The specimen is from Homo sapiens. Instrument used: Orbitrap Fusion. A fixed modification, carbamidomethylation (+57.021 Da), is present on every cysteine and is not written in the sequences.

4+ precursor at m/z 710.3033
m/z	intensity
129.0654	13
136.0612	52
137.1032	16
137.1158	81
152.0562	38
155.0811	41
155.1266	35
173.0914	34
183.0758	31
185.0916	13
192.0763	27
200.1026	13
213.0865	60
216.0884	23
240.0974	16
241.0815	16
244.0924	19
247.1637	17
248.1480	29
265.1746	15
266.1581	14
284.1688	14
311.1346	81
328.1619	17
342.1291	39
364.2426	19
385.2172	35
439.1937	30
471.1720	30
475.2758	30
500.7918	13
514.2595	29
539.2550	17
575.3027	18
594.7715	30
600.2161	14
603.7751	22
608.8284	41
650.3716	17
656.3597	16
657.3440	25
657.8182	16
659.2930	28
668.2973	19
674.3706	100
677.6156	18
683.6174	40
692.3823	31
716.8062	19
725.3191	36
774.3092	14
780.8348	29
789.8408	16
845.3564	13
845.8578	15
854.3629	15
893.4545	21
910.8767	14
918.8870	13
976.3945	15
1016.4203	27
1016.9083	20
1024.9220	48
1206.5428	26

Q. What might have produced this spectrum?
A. EAQQK(+8.01)VPDEEENEES(+79.97)DNEK(+8.01)ETEK(+8.01)
Posterior probability: 0.99
Other possibilities: none found

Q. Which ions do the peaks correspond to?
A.
  155.1266 y1+
  284.1688 y2+
  385.2172 y3+
  514.2595 y4+
  650.3716 y5+
  893.4545 y7+
  774.3092 y12++
  692.3823 b6+
  137.1158 y1-H2O+
  266.1581 y2-H2O+
  539.2550 y9-H3PO4++
  1206.5428 y10-H3PO4+
  603.7751 y10-H3PO4++
  668.2973 y11-H3PO4++
  725.3191 y12-H3PO4++
  789.8408 y13-H3PO4++
  854.3629 y14-H3PO4++
  918.8870 y15-H3PO4++
  976.3945 y16-H3PO4++
  1024.9220 y17-H3PO4++
  183.0758 b2-H2O+
  311.1346 b3-H2O+
  439.1937 b4-H2O+
  575.3027 b5-H2O+
  674.3706 b6-H2O+
  173.0914 a2+
  185.0916 int PD-CO
  200.1026 int AQ
  213.0865 int PD
  244.0924 int EN
  265.1746 int QK(+8.01)
  328.1619 int AQQ
  342.1291 int PDE
  364.2426 int QK(+8.01)V
  471.1720 int PDEE
  600.2161 int PDEEE

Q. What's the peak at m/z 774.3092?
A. m/z 774.3092 is y12++: the last 12 residues (NEESDNEKETEK), charge 2+.

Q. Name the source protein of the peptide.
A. DNA topoisomerase 2-alpha (TOP2A, P11388), residues 1092 to 1114.